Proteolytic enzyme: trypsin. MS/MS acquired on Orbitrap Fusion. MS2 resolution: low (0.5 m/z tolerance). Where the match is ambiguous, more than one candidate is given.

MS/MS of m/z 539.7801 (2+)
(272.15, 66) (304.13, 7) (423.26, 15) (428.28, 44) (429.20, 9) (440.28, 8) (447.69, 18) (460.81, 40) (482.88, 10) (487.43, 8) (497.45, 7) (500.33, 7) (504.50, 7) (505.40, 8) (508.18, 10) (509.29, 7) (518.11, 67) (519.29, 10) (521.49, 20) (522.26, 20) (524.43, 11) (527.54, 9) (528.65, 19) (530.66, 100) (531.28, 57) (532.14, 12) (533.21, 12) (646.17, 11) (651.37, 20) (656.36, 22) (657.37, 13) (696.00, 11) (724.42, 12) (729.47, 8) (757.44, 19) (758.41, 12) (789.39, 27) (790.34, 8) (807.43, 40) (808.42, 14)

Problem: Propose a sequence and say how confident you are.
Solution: ASYTLDGVPR - secure

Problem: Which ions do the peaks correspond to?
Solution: 272.15 y2, 304.13 b3-H2O, 423.26 b4, 428.28 y4, 429.20 y4 13C, 460.81 y8++, 504.50 y9++, 530.66 prec-H2O++, 651.37 b6, 656.36 y6, 757.44 y7, 758.41 y7 13C, 789.39 b8-H2O, 790.34 b8-H2O 13C, 807.43 b8, 808.42 b8 13C